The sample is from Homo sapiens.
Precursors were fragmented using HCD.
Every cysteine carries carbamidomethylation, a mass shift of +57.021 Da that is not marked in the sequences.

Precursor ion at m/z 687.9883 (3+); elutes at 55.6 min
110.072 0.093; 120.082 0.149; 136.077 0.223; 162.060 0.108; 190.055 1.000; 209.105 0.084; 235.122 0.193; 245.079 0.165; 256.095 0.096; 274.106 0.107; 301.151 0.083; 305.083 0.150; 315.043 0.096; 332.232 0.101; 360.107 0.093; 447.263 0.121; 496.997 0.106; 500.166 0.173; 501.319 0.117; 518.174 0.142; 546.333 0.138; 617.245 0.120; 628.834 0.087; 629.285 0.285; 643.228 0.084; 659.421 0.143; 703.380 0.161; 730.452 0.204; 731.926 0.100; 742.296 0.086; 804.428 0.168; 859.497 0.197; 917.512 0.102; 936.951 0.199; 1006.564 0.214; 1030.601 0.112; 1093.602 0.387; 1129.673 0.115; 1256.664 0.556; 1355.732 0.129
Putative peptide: [Acetyl]-M[Oxidation]DEDSAVYSFEALVDGKK
Match confidence: 99%
Competing matches: none
Molecular formula: C89H136N20O34S; Calculated monoisotopic mass: 2060.9249 Da; Precursor mass error: +8.8 ppm; Cleavages seen: 11 of 17; From protein: von Willebrand factor A domain-containing protein 5A (VWA5A, O00534); Protein positions: 55-72; Taxon: Homo sapiens; Stretches of unproven order: E3-A6, A12-L13, G16-K18
Annotated peaks: 120.082 -> Imm-F, 136.077 -> Imm-Y, 162.060 -> a1+, 190.055 -> b1+, 245.079 -> int(DE), 256.095 -> int(DSA-H2O), 274.106 -> int(DSA), 301.151 -> int(DGK), 305.083 -> b2+, 332.232 -> y3+, 360.107 -> int(DED), 447.263 -> y4+, 546.333 -> y5+, 628.834 -> y11++, 643.228 -> b6-CH4SO+, 730.452 -> y7+, 742.296 -> b7-CH4SO+, 859.497 -> y8+, 936.951 -> y17++, 1006.564 -> y9+, 1093.602 -> y10+, 1256.664 -> y11+, 1355.732 -> y12+